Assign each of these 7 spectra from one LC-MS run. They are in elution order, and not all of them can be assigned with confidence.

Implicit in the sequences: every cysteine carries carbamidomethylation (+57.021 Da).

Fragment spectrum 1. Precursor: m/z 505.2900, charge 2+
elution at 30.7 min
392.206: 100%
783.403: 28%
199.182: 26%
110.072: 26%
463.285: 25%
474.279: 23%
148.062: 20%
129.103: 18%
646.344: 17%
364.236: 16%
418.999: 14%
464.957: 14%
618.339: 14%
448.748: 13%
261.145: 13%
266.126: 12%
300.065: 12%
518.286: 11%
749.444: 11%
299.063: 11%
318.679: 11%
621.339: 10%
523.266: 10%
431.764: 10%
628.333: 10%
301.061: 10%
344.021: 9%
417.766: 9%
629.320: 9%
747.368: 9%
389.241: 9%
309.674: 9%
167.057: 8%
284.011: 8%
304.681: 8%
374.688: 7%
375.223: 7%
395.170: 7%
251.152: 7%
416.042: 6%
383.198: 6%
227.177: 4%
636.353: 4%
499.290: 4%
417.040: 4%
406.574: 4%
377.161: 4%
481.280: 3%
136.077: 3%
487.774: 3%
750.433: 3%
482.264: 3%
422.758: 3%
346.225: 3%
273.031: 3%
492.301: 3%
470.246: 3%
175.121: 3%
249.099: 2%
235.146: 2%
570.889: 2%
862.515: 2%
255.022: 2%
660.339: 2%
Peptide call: LLHQEKLE (99%)
Precursor error: +5.0 ppm; Protein's organism: Homo sapiens
Peak identities:
- y6++, 392.21
- y6, 783.40
- a2, 199.18
- H immonium, 110.07
- y1, 148.06
- y5, 646.34
- b3, 364.24
- y7++, 448.75
- y2, 261.15
- internal HQ, 266.13
- y4, 518.29
- b5, 621.34
- internal HQEK, 523.27
- b7++, 431.76
- y5-H2O, 628.33
- y5-NH3, 629.32
- y3, 389.24
- b6++, 375.22
- internal HQE, 395.17
- internal LH, 251.15
- y6-H2O++, 383.20
- b2, 227.18
- internal QEKL, 499.29
- internal HQE-H2O, 377.16
- b7-H2O++, 422.76
- b3-H2O, 346.23
- b4, 492.30
- b7, 862.52

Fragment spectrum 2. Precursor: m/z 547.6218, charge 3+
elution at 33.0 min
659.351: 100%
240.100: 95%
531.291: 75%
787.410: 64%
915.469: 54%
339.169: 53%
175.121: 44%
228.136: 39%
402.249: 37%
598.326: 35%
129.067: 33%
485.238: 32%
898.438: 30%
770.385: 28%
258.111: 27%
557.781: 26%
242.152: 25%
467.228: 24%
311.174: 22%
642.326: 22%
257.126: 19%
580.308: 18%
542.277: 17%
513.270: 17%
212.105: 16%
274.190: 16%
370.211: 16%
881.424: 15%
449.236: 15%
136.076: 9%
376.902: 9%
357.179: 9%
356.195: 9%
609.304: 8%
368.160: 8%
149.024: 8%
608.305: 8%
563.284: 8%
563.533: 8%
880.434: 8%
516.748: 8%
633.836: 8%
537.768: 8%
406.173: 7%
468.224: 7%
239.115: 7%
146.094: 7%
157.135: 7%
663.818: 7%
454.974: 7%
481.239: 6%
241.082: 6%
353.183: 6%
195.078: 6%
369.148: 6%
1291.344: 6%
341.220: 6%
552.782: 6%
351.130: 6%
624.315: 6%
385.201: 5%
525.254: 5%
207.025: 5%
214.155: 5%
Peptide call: Q[+0.9840]QVQLQQQQEQVR (50%); alternatively QQVQ[+0.9840]LQQQQEQVR (35%); alternatively QQ[+0.9840]VQLQQQQEQVR (10%)
The peaks do not settle the modification site.
Protein's organism: Homo sapiens
Peak identities for the leading candidate:
- y5, 659.35
- b2-H2O, 240.10
- y4, 531.29
- y6, 787.41
- y7, 915.47
- b3-H2O, 339.17
- y1, 175.12
- internal QV, 228.14
- y3, 402.25
- b5, 598.33
- b4, 485.24
- y7-NH3, 898.44
- y6-NH3, 770.39
- b2, 258.11
- internal QL, 242.15
- b4-H2O, 467.23
- y5-NH3, 642.33
- internal QQ, 257.13
- b5-H2O, 580.31
- y2, 274.19
- internal QLQ, 370.21
- y7-H2O++, 449.24
- b3, 357.18
- internal QVQ, 356.20
- y10-H2O++, 633.84
- b2-NH3, 241.08
- internal VQL, 341.22
- y6-H2O++, 385.20
- internal QL-CO, 214.16

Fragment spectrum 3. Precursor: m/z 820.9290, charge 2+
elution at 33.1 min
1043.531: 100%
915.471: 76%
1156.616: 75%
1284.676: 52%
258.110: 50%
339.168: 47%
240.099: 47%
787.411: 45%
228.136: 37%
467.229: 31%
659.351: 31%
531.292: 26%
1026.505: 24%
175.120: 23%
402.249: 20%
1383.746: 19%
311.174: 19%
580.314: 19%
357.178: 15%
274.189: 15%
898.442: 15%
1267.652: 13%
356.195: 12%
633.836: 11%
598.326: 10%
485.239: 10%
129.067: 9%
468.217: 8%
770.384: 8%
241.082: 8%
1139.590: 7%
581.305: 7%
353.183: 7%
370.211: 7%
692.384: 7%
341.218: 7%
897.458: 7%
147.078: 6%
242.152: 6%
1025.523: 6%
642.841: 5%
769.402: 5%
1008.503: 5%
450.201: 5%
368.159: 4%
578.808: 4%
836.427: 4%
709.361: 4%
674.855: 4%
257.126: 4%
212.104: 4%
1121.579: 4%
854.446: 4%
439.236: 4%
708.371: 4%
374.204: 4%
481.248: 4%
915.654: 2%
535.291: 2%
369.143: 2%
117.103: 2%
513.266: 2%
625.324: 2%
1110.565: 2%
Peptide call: Q[+0.9840]QVQLQQQQEQVR (75%); alternatively QQ[+0.9840]VQLQQQQEQVR (20%)
The peaks do not settle the modification site.
Protein's organism: Homo sapiens
Peak identities for the leading candidate:
- y8, 1043.53
- y7, 915.47
- y9, 1156.62
- y10, 1284.68
- b2, 258.11
- b3-H2O, 339.17
- b2-H2O, 240.10
- y6, 787.41
- internal QV, 228.14
- b4-H2O, 467.23
- y5, 659.35
- y4, 531.29
- y8-NH3, 1026.51
- y1, 175.12
- y3, 402.25
- y11, 1383.75
- b5-H2O, 580.31
- b3, 357.18
- y2, 274.19
- y7-NH3, 898.44
- y10-NH3, 1267.65
- internal QVQ, 356.20
- y10-H2O++, 633.84
- b5, 598.33
- b4, 485.24
- b4-NH3, 468.22
- y6-NH3, 770.38
- b2-NH3, 241.08
- y9-NH3, 1139.59
- internal QLQ, 370.21
- internal VQL, 341.22
- y7-H2O, 897.46
- internal QL, 242.15
- y8-H2O, 1025.52
- y10++, 642.84
- y6-H2O, 769.40
- y9++, 578.81
- b7-H2O, 836.43
- b6-NH3, 709.36
- internal QQ, 257.13
- b7, 854.45
- b6-H2O, 708.37
- y8-H2O++, 513.27
- b9, 1110.57

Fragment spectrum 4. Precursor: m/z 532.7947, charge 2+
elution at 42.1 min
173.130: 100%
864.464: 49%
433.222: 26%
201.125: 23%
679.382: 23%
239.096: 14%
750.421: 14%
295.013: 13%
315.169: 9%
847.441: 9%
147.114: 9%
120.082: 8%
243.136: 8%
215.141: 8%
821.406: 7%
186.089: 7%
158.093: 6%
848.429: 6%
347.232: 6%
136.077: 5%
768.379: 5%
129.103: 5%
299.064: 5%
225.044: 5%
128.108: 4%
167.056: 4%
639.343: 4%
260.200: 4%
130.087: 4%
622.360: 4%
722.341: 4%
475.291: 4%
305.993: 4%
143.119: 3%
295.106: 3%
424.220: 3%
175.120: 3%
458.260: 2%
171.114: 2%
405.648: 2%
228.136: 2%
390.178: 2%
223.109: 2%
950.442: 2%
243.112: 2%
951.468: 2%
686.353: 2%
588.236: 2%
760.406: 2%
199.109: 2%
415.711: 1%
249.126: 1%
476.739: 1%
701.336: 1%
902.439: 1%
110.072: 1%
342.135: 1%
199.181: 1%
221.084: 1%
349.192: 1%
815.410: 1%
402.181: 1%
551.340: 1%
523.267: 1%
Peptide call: SINAGFQSLK (99%)
Precursor error: +8.1 ppm; Protein's organism: Homo sapiens
Peak identities:
- a2, 173.13
- y8, 864.46
- b2, 201.13
- y6, 679.38
- y7, 750.42
- b3, 315.17
- y8-NH3, 847.44
- y1, 147.11
- F immonium, 120.08
- internal NA, 186.09
- internal NA-CO, 158.09
- y3, 347.23
- y1-H2O, 129.10
- y2, 260.20
- y1-NH3, 130.09
- y5, 622.36
- y4, 475.29
- y8-NH3++, 424.22
- y4-NH3, 458.26
- internal IN, 228.14
- internal NAGF, 390.18
- internal NAG, 243.11
- b7-NH3, 701.34

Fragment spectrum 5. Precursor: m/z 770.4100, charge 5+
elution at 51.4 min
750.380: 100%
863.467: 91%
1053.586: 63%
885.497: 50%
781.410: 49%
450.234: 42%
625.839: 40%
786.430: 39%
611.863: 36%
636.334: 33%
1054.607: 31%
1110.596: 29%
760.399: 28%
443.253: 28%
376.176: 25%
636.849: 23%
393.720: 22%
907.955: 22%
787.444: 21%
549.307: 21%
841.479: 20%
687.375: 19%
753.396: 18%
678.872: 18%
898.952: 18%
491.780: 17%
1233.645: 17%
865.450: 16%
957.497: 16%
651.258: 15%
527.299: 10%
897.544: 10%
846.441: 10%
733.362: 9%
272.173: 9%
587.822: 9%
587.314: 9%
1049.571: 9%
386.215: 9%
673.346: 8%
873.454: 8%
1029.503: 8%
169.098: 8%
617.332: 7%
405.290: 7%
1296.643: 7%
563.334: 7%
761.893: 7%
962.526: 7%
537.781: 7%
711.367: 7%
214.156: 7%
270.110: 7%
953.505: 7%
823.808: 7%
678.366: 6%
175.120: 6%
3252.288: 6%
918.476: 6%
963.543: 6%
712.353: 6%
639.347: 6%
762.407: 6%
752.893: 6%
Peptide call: THHPTVIVPAPPPPPSHHIN[+0.9840]VVTMGPSSVINSVSTSR (95%)
Precursor error: +7.7 ppm; Protein's organism: Homo sapiens
Peak identities:
- y7, 750.38
- y8, 863.47
- b10, 1053.59
- b8, 885.50
- y4, 450.23
- b7, 786.43
- y6, 636.33
- b8++, 443.25
- b3, 376.18
- b7++, 393.72
- y5, 549.31
- b9++, 491.78
- y12, 1233.65
- b10++, 527.30
- y8-NH3, 846.44
- y7-NH3, 733.36
- y10, 1049.57
- b6, 673.35
- internal PA, 169.10
- y12++, 617.33
- y15++, 761.89
- y9, 962.53
- y14++, 711.37
- y1, 175.12
- y18++, 918.48
- y15-H2O++, 752.89

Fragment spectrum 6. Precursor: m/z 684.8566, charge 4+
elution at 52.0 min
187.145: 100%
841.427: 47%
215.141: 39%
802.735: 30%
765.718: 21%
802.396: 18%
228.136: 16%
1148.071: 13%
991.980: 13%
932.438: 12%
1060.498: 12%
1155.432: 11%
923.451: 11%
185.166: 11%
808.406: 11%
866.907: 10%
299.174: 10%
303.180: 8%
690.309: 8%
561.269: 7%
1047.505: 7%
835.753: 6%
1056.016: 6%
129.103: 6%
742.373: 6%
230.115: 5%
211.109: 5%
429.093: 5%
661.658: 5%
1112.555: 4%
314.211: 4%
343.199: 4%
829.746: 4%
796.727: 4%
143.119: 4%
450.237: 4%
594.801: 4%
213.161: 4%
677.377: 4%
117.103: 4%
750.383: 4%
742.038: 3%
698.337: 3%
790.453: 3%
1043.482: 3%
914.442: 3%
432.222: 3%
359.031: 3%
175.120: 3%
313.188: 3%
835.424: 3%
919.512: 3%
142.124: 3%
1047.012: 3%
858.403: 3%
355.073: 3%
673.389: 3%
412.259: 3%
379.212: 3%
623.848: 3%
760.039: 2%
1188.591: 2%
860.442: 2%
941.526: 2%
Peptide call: TIVQAIQHIEGTQEKQELEEEQR (99%)
Precursor error: +9.0 ppm; Protein's organism: Homo sapiens
Peak identities:
- a2, 187.15
- y21+++, 841.43
- b2, 215.14
- y19+++, 765.72
- internal VQ, 228.14
- y19++, 1148.07
- y16++, 991.98
- y7, 932.44
- y8, 1060.50
- y15++, 923.45
- internal IV-CO, 185.17
- y20+++, 808.41
- y14++, 866.91
- internal VQA, 299.17
- y2, 303.18
- y5, 690.31
- y4, 561.27
- y17-NH3++, 1047.51
- y17++, 1056.02
- y18+++ isotope, 742.37
- internal TQ, 230.12
- y16+++, 661.66
- y18++, 1112.56
- b3, 314.21
- y9++, 594.80
- internal IV, 213.16
- y18+++, 742.04
- y15-H2O++, 914.44
- y3, 432.22
- y1, 175.12
- internal QAI, 313.19
- y17-H2O++, 1047.01
- y14-NH3++, 858.40
- internal IVQA, 412.26
- internal IQH, 379.21
- y9, 1188.59

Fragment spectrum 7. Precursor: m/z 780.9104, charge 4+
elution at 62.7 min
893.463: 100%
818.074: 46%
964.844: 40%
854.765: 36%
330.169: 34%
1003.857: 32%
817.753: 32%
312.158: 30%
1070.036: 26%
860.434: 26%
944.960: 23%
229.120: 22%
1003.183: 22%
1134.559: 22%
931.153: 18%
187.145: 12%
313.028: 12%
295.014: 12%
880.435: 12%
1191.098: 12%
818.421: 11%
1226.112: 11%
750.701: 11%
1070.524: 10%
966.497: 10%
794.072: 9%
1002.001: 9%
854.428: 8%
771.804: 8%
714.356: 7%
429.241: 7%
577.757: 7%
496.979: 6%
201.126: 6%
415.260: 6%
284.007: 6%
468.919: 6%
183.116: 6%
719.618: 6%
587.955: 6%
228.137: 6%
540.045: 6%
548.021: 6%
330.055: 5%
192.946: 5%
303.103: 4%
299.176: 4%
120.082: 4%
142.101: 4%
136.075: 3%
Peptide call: LDTIVQAIQHIEGTQEKQELEEEQRR (90%)
Precursor error: +8.9 ppm; Protein's organism: Homo sapiens
Peak identities:
- y22+++, 893.46
- y24+++, 964.84
- b3, 330.17
- y20+++, 817.75
- b3-H2O, 312.16
- y17++, 1070.04
- y21+++, 860.43
- y15++, 944.96
- b2, 229.12
- y25+++, 1003.18
- y23+++, 931.15
- y14++, 880.44
- y20++, 1226.11
- y8-H2O, 1070.52
- y19+++, 794.07
- a2, 201.13
- internal VQ, 228.14
- internal VQA, 299.18

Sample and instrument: The sample was prepared from Homo sapiens. How were the ions fragmented? By HCD.